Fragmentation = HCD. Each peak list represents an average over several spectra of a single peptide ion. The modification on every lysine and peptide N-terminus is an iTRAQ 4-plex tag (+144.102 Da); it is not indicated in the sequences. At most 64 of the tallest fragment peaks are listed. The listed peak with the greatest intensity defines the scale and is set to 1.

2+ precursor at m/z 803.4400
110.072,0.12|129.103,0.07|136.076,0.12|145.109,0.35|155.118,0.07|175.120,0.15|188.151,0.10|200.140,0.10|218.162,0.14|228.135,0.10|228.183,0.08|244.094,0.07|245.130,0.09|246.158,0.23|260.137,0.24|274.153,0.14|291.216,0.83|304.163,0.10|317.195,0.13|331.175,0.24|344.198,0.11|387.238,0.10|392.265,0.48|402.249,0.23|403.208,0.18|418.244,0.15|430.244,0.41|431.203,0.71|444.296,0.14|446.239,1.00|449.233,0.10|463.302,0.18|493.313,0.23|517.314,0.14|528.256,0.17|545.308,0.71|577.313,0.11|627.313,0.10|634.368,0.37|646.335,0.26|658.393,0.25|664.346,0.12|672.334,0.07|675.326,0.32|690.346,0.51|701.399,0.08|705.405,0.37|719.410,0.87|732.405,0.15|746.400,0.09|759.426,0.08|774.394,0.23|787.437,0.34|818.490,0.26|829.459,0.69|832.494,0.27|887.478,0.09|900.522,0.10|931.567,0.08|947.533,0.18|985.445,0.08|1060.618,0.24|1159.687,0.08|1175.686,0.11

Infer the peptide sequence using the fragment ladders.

From precursor m/z 803.4400 and charge 2+, the neutral mass comes to 1604.865 Da.

We read the y series from the C-terminus, starting from water plus a proton (19.018):
y1 291.216: +272.198 = K(+144.10)
y2 392.265: +101.049 = T
y3 493.313: +101.048 = T
y5 719.410: +226.097 = a gap consistent with E + P
y6 832.494: +113.084 = L/I
y7 931.567: +99.073 = V
y9 1175.686: +244.119 = a gap consistent with F + P, or L/I + M
MH+ minus the last y ion: 430.19 = a gap that this step does not resolve

Beginning at a proton (1.007), read the b ions from the N-terminus:
b1 260.137: +259.130 = D with the terminal +144.10
b3 431.203: +171.066 = a gap consistent with G + N
b4 528.256: +97.053 = P
b5 675.326: +147.070 = F
b6 774.394: +99.068 = V
b7 887.478: +113.084 = L/I

Together the steps give D<171.066>PFVL<226.097>TTK, with each open stretch written as its mass. Read L as L or I.

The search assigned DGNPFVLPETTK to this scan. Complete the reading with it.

The gap of 171.066 is GN, calculated 171.064.
The gap of 226.097 is PE, calculated 226.095.
Its calculated mass is 1604.865 Da, and the precursor gives 1604.865.

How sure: 0.99
Explained peaks:
  145.109 cleaved tag
  260.137 b1
  291.216 y1
  344.198 int(PFV)
  392.265 y2
  403.208 a3
  431.203 b3
  493.313 y3
  528.256 b4
  675.326 b5
  701.399 y5-H2O
  719.410 y5
  746.400 a6
  774.394 b6
  832.494 y6
  887.478 b7
  931.567 y7
  1060.618 y8-H2O
  1175.686 y9